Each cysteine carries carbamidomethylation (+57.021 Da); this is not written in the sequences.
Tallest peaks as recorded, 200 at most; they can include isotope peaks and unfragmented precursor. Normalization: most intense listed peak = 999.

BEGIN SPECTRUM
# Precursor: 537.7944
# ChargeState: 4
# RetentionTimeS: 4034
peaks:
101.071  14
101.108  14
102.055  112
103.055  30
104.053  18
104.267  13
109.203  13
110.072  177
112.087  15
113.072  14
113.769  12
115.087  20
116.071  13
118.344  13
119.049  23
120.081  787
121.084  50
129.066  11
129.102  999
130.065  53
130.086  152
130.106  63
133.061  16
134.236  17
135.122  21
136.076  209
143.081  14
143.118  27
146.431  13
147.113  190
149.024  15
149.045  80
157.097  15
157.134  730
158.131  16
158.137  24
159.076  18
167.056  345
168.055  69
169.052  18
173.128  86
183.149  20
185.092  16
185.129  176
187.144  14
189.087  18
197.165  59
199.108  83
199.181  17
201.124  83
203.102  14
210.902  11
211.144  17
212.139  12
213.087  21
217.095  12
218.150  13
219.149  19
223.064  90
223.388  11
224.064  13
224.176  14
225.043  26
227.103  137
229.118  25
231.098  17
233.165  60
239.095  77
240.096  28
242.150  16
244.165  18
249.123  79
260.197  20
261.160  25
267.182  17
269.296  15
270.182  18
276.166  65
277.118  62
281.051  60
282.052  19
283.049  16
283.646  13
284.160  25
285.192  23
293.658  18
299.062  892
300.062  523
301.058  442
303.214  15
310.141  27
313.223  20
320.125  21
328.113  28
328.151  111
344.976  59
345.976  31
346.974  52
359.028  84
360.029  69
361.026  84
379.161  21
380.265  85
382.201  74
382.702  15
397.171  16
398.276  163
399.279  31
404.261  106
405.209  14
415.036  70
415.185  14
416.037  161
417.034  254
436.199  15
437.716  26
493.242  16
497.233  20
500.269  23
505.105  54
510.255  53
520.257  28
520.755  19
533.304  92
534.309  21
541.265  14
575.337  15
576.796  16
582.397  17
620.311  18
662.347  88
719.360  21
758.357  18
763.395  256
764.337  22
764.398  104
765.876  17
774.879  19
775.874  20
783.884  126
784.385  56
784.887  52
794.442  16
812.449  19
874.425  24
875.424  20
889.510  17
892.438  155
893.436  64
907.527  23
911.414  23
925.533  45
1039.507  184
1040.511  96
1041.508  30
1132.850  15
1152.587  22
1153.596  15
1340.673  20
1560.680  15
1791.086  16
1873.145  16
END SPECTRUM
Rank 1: ALGVKLPETSLFETEETRK
Probability correct: 0.99
PTMs: none | Monoisotopic mass: 2147.1474 Da | Backbone bonds with an ion: 14 of 18 | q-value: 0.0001 | Protein match: Lysine--tRNA ligase (Kars1, Q99MN1) | Residues: 401-419 | Organism: Mus musculus | Measured neutral mass: 2147.148 Da
Peak identities: 147.11 = y1 | 303.21 = y2 | 404.26 = y3 | 533.30 = y4 | 662.35 = y5 | 763.40 = y6 | 382.20 = y6^2 | 892.44 = y7 | 1039.51 = y8 | 520.26 = y8^2 | 1152.59 = y9 | 576.80 = y9^2 | 620.31 = y10^2 | 1340.67 = y11 | 783.88 = y13^2 | 185.13 = b2 | 242.15 = b3 | 582.40 = b6 | 129.10 = y1-H2O | 130.09 = y1-NH3 | 874.43 = y7-H2O | 437.72 = y7-H2O^2 | 774.88 = y13-H2O^2 | 157.13 = a2 | 270.18 = int. LGV | 285.19 = int. GVK | 310.14 = int. PET-H2O | 328.15 = int. PET | 398.28 = int. LGVK | 415.19 = int. PETS | 101.11 = immonium K | 102.06 = immonium E | 112.09 = immonium R-NH3 | 120.08 = immonium F | 121.08 = immonium F iso1 | 130.11 = y1-H2O iso1 | 158.14 = a2 iso1 | 382.70 = y6^2 iso1 | 399.28 = int. LGVK iso1 | 520.76 = y8^2 iso1 | 534.31 = y4 iso1 | 764.40 = y6 iso1 | 784.39 = y13^2 iso1 | 784.89 = y13^2 iso2 | 875.42 = y7-H2O iso1 | 893.44 = y7 iso1 | 1040.51 = y8 iso1 | 1041.51 = y8 iso2 | 1153.60 = y9 iso1

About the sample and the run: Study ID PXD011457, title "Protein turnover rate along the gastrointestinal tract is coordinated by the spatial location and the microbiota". Sample source (organism): Mus musculus. Epithelial cells were lysed in boiling SDS buffer, digested with LysC by FASP and fractionated by SAX into pH fractions. Mucus samples were prepared by FASP with guanidinium chloride. Analysis was by nanoLC-MS/MS on a Q Exactive. The peptide ions were fragmented by HCD.